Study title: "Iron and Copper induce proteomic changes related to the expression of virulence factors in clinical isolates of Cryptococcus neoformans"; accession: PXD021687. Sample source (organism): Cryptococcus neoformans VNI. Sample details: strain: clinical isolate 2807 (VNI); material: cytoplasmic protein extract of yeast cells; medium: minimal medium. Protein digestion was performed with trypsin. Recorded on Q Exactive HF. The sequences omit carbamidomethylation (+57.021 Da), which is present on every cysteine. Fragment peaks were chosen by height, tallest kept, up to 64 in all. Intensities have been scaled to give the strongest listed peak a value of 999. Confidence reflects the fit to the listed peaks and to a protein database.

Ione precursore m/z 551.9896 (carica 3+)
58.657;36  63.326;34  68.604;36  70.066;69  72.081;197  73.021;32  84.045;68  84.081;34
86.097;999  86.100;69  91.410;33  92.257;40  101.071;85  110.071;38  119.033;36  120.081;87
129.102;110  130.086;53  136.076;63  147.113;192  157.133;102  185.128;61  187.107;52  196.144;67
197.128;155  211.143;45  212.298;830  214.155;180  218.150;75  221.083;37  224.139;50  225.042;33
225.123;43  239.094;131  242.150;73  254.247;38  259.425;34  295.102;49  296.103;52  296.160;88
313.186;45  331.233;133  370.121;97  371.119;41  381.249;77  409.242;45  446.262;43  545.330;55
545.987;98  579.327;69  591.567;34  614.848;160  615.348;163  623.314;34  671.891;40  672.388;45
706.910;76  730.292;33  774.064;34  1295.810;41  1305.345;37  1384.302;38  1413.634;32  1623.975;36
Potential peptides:
1. QLALALRDEVVDLAK, probability 0.99
Modified residues: none
Formula: C73H128N20O23
Theoretical neutral mass: 1652.9461 Da
Precursor mass error: +0.5 ppm
Matched intensity: 55%
Bond coverage: 9 of 14
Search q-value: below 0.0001
From protein: 5-methyltetrahydropteroyltriglutamate--homocysteine S-methyltransferase (CNAG_01890, J9VXF1)
Residues: 584-598
Observed mass: 1652.947 Da
Peak assignments: 147.113 y1; 218.150 y2; 331.233 y3; 446.262 y4; 545.330 y5; 579.327 y10^2; 614.848 y11^2; 706.910 y13^2; 242.150 b2; 313.186 b3; 129.102 y1-H2O; 130.086 y1-NH3; 224.139 b2-H2O; 225.123 b2-NH3; 296.160 b3-NH3; 409.242 b4-NH3; 101.071 a1; 214.155 a2; 545.987 precursor-H2O^3; 157.133 int. LA-CO; 185.128 int. LA; 72.081 immonium V; 84.045 immonium E-H2O; 84.081 immonium K-NH3; 86.097 immonium L/I; 615.348 y11^2 isotope